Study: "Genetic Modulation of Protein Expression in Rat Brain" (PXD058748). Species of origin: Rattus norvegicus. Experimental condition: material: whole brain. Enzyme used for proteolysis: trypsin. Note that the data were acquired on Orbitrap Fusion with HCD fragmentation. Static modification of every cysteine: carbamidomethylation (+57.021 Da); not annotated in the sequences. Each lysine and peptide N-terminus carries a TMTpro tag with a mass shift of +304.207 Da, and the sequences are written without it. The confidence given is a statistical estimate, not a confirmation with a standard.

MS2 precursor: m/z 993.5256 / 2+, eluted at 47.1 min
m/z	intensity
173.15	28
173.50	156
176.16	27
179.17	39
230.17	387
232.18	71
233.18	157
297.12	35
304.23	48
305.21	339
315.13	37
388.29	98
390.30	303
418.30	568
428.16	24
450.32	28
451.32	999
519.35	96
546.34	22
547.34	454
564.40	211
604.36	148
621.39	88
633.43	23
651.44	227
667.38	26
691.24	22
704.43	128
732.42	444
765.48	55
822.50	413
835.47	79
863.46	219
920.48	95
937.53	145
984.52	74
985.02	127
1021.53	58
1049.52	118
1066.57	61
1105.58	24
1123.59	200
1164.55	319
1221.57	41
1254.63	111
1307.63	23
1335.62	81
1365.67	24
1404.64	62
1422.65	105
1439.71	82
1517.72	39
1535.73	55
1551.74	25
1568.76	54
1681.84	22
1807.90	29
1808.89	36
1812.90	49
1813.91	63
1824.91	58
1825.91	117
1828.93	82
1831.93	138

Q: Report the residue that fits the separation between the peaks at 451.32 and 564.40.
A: The step is 113.08; leucine or isoleucine (L/I) has residue mass 113.08 and matches it.

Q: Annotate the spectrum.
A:
mz,ion
451.32,y1
564.40,y2
651.44,y3
765.48,y4
822.50,y5
937.53,y6
1066.57,y7
1123.59,y8
1254.63,y9
1439.71,y11
1568.76,y12
418.30,b1
547.34,b2
604.36,b3
732.42,b4
863.46,b5
920.48,b6
1049.52,b7
1164.55,b8
1221.57,b9
1335.62,b10
1422.65,b11
1535.73,b12
633.43,y3-H2O
1105.58,y8-H2O
1365.67,y10-NH3
1551.74,y12-NH3
1404.64,b11-H2O
1517.72,b12-H2O
390.30,a1
519.35,a2
704.43,a4
835.47,a5
1021.53,a7
1307.63,a10
984.52,p-H2O++
985.02,p-NH3++
297.12,int. EGQ-H2O
315.13,int. EGQ
305.21,whole tag

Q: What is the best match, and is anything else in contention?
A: LEGQMGEDGNSIK, probability 0.99

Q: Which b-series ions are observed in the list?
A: b1, b2, b3, b4, b5, b6, b7, b8, b9, b10, b11 and b12.